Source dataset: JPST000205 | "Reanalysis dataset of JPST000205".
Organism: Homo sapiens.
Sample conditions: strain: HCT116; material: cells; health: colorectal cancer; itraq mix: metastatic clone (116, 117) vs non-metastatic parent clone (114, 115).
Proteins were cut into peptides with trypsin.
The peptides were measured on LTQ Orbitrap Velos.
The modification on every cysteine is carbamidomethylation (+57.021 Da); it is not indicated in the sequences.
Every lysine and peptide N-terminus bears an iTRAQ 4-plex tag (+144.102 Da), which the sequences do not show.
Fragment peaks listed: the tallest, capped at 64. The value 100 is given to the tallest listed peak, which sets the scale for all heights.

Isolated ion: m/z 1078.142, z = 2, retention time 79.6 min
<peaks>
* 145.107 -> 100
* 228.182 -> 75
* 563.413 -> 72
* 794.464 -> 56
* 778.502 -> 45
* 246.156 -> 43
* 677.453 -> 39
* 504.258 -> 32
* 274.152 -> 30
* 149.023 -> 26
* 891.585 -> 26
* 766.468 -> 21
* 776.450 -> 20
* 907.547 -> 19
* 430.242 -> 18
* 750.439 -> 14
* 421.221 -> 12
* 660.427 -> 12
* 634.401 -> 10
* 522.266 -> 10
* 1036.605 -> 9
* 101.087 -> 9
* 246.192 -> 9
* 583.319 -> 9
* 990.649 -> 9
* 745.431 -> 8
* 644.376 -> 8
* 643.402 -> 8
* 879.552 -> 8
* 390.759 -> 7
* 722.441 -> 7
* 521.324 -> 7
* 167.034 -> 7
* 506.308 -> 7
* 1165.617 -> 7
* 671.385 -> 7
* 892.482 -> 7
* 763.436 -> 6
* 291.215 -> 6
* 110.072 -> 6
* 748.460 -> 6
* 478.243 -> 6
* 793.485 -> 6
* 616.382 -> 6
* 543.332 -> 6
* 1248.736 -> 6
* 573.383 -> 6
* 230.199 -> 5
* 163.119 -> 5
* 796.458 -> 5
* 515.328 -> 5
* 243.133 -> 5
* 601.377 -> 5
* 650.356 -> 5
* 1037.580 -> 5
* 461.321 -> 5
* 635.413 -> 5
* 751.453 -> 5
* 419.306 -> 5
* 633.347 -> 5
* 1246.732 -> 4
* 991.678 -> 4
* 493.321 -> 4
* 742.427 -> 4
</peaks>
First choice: EFTKLEEVLTNKK (confidence 0.99)
PTMs: only the fixed ones
Backbone bonds with an ion: 11 of 12
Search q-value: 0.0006
Species: Homo sapiens
Observed mass: 2154.269 Da
Order not shown by the fragments: none
Interpreted peaks:
ion	m/z
y1	291.215
y2	563.413
y3	677.453
y4	778.502
y5	891.585
y6	990.649
y8	1248.736
b1	274.152
b2	421.221
b3	522.266
b4	794.464
b5	907.547
b7 2+	583.319
y3-NH3	660.427
b3-H2O	504.258
b4-H2O	776.450
a1	246.156
a4	766.468
a5	879.552
int. LE	243.133
int. KLE	515.328
int. FTK	521.324
int. LTNK	601.377
int. TKLE	616.382
int. FTKL	634.401
int. KLEE	644.376
whole tag	145.107
int. FTKL 13C	635.413